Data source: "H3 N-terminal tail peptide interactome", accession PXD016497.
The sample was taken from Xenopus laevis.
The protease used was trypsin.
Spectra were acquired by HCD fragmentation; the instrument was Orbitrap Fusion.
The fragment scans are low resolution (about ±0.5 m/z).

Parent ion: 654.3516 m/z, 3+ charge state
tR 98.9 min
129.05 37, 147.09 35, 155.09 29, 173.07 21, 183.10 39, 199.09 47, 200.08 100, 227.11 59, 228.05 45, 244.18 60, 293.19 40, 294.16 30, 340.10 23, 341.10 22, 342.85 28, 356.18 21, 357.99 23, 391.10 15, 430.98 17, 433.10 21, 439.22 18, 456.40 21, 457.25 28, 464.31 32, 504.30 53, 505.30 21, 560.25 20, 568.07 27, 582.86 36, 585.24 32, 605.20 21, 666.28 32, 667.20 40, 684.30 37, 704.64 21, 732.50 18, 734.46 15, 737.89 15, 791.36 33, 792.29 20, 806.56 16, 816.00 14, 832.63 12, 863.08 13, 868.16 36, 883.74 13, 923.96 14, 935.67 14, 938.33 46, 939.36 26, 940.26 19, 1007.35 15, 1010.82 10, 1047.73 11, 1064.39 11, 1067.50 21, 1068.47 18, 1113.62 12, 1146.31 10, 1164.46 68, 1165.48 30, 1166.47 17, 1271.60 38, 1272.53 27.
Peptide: QTQVQVLPEFGETPLFK [very high]
Elemental formula: C91H141N21O27
Theoretical neutral mass: 1960.0306 Da
Bond coverage: 12 of 16
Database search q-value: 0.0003
Order not fixed by the main ion series: Q1-Q3, E12-T13, P14-L15
Peak assignments:
129.05 37 y1-18, 147.09 35 y1, 155.09 29 n/a, 173.07 21 n/a, 183.10 39 n/a, 199.09 47 n/a, 200.08 100 n/a, 227.11 59 n/a, 228.05 45 n/a, 244.18 60 n/a, 293.19 40 n/a, 294.16 30 y2, 340.10 23 b3-18, 341.10 22 n/a, 342.85 28 n/a, 356.18 21 n/a, 357.99 23 b3, 391.10 15 n/a, 430.98 17 n/a, 433.10 21 n/a, 439.22 18 n/a, 456.40 21 n/a, 457.25 28 b4, 464.31 32 n/a, 504.30 53 y4, 505.30 21 y4 isotope, 560.25 20 n/a, 568.07 27 n/a, 582.86 36 y10^2+, 585.24 32 b5, 605.20 21 y5 or b11-18^2+, 666.28 32 b6-18, 667.20 40 n/a, 684.30 37 b6, 704.64 21 n/a, 732.50 18 n/a, 734.46 15 y6, 737.89 15 n/a, 791.36 33 y7, 792.29 20 y7 isotope, 806.56 16 n/a, 816.00 14 n/a, 832.63 12 n/a, 863.08 13 n/a, 868.16 36 n/a, 883.74 13 n/a, 923.96 14 n/a, 935.67 14 n/a, 938.33 46 y8, 939.36 26 y8 isotope, 940.26 19 n/a, 1007.35 15 n/a, 1010.82 10 n/a, 1047.73 11 n/a, 1064.39 11 n/a, 1067.50 21 y9, 1068.47 18 y9 isotope, 1113.62 12 n/a, 1146.31 10 n/a, 1164.46 68 y10, 1165.48 30 y10 isotope, 1166.47 17 n/a, 1271.60 38 n/a, 1272.53 27 n/a.